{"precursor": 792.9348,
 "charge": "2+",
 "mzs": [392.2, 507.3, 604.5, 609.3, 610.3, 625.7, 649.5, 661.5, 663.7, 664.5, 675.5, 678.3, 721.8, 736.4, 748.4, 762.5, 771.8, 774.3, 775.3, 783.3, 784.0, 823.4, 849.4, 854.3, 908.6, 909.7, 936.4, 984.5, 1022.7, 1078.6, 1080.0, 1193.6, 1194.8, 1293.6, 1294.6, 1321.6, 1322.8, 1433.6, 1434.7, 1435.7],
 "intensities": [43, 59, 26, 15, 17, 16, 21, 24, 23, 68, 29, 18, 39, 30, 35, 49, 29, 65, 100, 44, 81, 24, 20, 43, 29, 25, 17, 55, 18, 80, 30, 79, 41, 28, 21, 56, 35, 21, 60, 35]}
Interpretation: R(+6)EPFLLSGGDDGALK(+4)
ID confidence: very high
Modifications: a heavy SILAC label on R1 and a SILAC label on K15; Chemical formula: C63[13C]6H107[2H]4N19O23; Calculated monoisotopic mass: 1583.8553 Da; Intensity explained: 51%; Bond coverage: 9 of 14; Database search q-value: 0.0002; Source protein: Glutamate-rich WD repeat-containing protein 1 (GRWD1, Q9BQ67); Species: Homo sapiens
Peak assignments:
mz,ion
392.2,y4+
507.3,y5+ +D
736.4,y8+ +GGD
823.4,y9+ +S
936.4,y10+ +L
1293.6,y13+ +PFL
649.5,b5+
762.5,b6+ +L
849.4,b7+ +S
1078.6,b10+ +GGD
1193.6,b11+ +D
625.7,b12++ +G
1321.6,b13+ +A
661.5,b13++
1434.7,b14+ +L
784.0,p-H2O++
1194.8,b11+ isotope
1294.6,y13+ isotope
1435.7,b14+ isotope

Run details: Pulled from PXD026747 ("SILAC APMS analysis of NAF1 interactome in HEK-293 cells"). The origin of the sample is Homo sapiens. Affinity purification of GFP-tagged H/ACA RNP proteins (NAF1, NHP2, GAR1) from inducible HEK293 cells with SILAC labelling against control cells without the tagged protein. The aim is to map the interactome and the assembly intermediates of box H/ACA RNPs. Recorded for this sample: strain: Flp-In T-REx 293; material: cells; time: 3 h induction. Proteolytic enzyme: trypsin. These spectra were measured on LTQ Orbitrap Elite. Expect fragment mass errors of up to 0.5 m/z.